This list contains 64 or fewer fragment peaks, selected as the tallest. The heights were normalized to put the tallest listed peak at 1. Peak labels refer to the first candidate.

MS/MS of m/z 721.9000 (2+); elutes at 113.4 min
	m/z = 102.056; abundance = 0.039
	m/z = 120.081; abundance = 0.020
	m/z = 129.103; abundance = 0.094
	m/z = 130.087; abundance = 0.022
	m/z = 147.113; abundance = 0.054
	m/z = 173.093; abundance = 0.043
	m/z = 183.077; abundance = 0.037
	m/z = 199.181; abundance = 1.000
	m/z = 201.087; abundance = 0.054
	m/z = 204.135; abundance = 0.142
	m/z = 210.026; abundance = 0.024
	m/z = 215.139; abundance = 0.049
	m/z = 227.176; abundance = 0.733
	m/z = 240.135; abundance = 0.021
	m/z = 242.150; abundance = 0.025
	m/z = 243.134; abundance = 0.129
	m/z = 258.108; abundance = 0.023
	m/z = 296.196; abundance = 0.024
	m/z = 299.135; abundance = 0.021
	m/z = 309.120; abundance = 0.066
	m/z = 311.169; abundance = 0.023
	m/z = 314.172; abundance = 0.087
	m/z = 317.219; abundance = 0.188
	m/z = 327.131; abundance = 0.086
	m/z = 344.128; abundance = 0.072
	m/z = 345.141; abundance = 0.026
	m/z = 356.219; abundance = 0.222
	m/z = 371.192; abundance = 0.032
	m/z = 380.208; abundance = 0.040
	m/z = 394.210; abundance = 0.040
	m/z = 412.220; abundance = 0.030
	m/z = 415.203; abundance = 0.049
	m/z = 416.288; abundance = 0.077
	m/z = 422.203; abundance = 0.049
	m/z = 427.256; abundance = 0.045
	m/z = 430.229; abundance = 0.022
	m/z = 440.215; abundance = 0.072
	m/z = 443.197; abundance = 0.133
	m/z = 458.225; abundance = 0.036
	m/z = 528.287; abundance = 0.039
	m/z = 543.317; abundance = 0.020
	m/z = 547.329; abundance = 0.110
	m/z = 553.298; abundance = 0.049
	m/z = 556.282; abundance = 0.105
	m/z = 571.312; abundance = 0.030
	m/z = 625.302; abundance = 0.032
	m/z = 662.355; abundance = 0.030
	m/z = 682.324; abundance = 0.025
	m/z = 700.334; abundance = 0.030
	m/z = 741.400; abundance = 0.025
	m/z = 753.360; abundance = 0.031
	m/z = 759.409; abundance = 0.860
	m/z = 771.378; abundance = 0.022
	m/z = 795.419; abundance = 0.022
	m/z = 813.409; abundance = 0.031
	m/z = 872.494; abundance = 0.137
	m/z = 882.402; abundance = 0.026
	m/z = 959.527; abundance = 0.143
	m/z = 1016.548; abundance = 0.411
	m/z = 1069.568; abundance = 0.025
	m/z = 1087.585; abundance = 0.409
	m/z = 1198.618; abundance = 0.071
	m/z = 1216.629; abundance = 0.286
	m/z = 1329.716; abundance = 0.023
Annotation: 102.056 [imm E], 129.103 [y1-H2O], 130.087 [y1-NH3], 147.113 [y1], 173.093 [int. EA-CO], 183.077 [int. EA-H2O], 199.181 [a2], 201.087 [int. EA], 204.135 [y2], 215.139 [int. LE-CO], 227.176 [b2], 243.134 [int. LE], 258.108 [int. EAG], 314.172 [int. LEA], 317.219 [y3], 344.128 [int. PDM], 345.141 [int. EAGS], 356.219 [b3], 371.192 [int. LEAG], 380.208 [y7^2+], 416.288 [y4], 427.256 [b4], 443.197 [int. PDMV], 543.317 [a6], 547.329 [y5], 553.298 [b6-H2O], 556.282 [int. PDMVL], 571.312 [b6], 662.355 [y6], 741.400 [y7-H2O], 759.409 [y7], 872.494 [y8], 959.527 [y9], 1016.548 [y10], 1069.568 [y11-H2O], 1087.585 [y11], 1198.618 [y12-H2O], 1216.629 [y12], 1329.716 [y13]
Top hit: LLEAGSLPDMVLGK
Confidence: secure, 99%
Modified residues: none | Elemental formula: C64H111N15O20S | Monoisotopic mass: 1441.7851 Da | Precursor error: +0.3 ppm

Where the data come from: Proteins were cut into peptides with trypsin. The experiment used Q Exactive as its mass spectrometer.